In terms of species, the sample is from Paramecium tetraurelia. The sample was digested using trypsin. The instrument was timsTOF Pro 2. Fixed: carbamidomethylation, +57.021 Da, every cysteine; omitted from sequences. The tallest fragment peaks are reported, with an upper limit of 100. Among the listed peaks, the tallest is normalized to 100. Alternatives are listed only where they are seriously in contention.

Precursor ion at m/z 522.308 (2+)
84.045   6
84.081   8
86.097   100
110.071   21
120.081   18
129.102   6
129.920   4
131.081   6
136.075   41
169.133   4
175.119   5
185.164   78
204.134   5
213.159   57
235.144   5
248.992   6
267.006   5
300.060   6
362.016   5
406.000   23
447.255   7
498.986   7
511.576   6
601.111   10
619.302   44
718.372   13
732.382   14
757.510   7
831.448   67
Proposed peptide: LVIVGDGSVGK [tentative, 40%]; or IVVLGDSGVGK [speculative, 15%]; or LVVIGDGSVGK [speculative, 15%]; or VIVLGDSGVGK [speculative, 15%]
More than one peptide fits the precursor and some of the fragments.
Measured neutral mass: 1042.601 Da
Assignments (best match):
84.081 imm(K-NH3)
86.097 imm(L/I)
129.102 y1-H2O
185.164 a2
204.134 y2
213.159 b2
447.255 y5
619.302 y7
718.372 y8
831.448 y9